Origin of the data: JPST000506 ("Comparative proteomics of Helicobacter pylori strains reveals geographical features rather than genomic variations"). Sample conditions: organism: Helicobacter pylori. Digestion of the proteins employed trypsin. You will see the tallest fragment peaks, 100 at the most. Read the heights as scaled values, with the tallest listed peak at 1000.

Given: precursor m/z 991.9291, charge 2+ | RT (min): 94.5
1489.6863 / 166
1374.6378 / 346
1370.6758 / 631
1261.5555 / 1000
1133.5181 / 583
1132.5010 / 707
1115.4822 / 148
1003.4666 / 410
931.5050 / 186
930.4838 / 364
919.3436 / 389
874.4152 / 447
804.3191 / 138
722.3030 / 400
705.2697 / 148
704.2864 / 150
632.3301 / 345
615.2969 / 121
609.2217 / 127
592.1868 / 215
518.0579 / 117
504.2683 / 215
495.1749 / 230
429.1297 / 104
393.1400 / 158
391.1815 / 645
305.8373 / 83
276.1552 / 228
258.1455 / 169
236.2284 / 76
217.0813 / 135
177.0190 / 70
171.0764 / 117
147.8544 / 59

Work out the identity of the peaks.
217.0813 (b2+) | 258.1455 (y2-H2O+) | 276.1552 (y2+) | 391.1815 (y3+) | 393.1400 (internal YDN) | 495.1749 (b4+) | 504.2683 (y4+) | 592.1868 (b5-NH3+) | 609.2217 (b5+) | 615.2969 (y5-NH3+) | 632.3301 (y5+) | 704.2864 (b6-H2O+) | 705.2697 (b6-NH3+) | 722.3030 (b6+) | 874.4152 (y7+) | 1003.4666 (y8+) | 1115.4822 (y9-NH3+) | 1132.5010 (y9+) | 1261.5555 (y10+) | 1374.6378 (y11+)

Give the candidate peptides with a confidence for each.
TDYDNLEEENQQLDEK, very high, 99%

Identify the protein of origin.
Outer membrane beta-barrel protein (RGC63_04600, A0AAW9KHP3, Helicobacter pylori), residues 20 to 35 (shared; other genes: 35).

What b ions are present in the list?
b2, b4, b5 and b6.